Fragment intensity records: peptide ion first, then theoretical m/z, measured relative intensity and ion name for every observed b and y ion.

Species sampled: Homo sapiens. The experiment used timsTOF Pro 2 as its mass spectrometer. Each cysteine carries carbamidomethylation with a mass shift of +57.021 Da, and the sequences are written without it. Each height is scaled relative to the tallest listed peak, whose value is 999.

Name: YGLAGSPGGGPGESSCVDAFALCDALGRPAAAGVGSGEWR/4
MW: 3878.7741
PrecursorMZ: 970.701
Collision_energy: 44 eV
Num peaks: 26
334.176 457 b3
405.213 133 b4
549.267 257 b6
634.294 105 y5
685.850 200 y14^2
691.316 866 y6
742.392 714 y15^2
760.362 590 b9
777.910 552 y16^2
835.424 523 y17^2
847.406 238 y8
915.439 599 y18^2
918.443 447 y9
971.458 695 b12
971.981 542 y19^2
989.480 200 y10
1007.500 419 y20^2
1081.034 114 y21^2
1100.501 209 b13
1116.553 599 y22^2
1157.570 438 y12
1174.066 999 y23^2
1187.533 514 b14
1223.600 95 y24^2
1303.616 666 y25^2
1390.648 390 y27^2

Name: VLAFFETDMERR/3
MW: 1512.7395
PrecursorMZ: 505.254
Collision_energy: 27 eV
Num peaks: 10
213.160 175 b2
331.220 161 y2
353.669 426 y5^2
468.714 265 y7^2
542.248 398 y8^2
591.303 384 y4
615.782 175 y9^2
651.301 999 y10^2
707.843 503 y11^2
936.420 154 y7

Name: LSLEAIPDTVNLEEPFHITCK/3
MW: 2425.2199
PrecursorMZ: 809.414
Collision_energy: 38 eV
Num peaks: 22
408.191 282 y3
443.250 391 b4
514.287 434 b5
521.275 141 y4
580.774 586 y9^2
627.371 380 b6
658.334 250 y5
743.872 478 y12^2
794.395 500 y13^2
805.403 510 y6
839.451 250 b8
900.435 815 y15^2
902.455 271 y7
940.499 402 b9
956.977 119 y16^2
992.496 608 y17^2
1031.498 293 y8
1057.017 999 y18^2
1157.075 228 y20^2
1160.541 576 y9
1273.625 500 y10
1387.667 739 y11

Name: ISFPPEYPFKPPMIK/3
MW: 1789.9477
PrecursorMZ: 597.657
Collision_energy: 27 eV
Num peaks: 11
260.197 503 y2
560.815 326 y9^2
585.343 96 y5
673.862 326 y11^2
700.866 274 b12^2
722.389 999 y12^2
839.439 296 y14^2
860.506 318 y7
957.559 178 y8
1346.718 185 y11
1443.771 178 y12

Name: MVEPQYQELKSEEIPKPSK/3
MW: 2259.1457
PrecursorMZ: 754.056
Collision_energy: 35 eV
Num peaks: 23
231.116 493 b2
331.198 136 y3
360.159 506 b3
457.212 156 b4
459.293 162 y4
507.777 357 y9^2
556.345 655 y5
585.270 260 b5
628.366 246 y11^2
669.429 337 y6
692.888 578 y12^2
748.333 169 b6
756.917 65 y13^2
798.472 344 y7
838.449 350 y14^2
902.478 396 y15^2
927.515 130 y8
951.004 999 y16^2
1005.435 91 b8
1014.547 156 y9
1015.526 266 y17^2
1065.060 467 y18^2
1255.726 149 y11

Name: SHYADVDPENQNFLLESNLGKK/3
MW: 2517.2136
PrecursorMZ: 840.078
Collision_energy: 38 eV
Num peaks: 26
225.098 717 b2
388.162 383 b3
443.190 525 b8^2
444.761 666 y8^2
501.303 616 y9^2
507.712 424 b9^2
559.356 262 y5
574.226 313 b5
574.837 646 y10^2
628.763 999 b11^2
631.859 363 y11^2
646.388 222 y6
673.294 787 b6
759.318 262 b13^2
775.431 535 y7
788.321 414 b7
865.957 111 y15^2
888.515 414 y8
1001.599 464 y9
1014.416 262 b9
1147.569 131 y20^2
1148.667 313 y10
1262.710 232 y11
1370.561 323 b12
1390.769 282 y12
1517.629 212 b13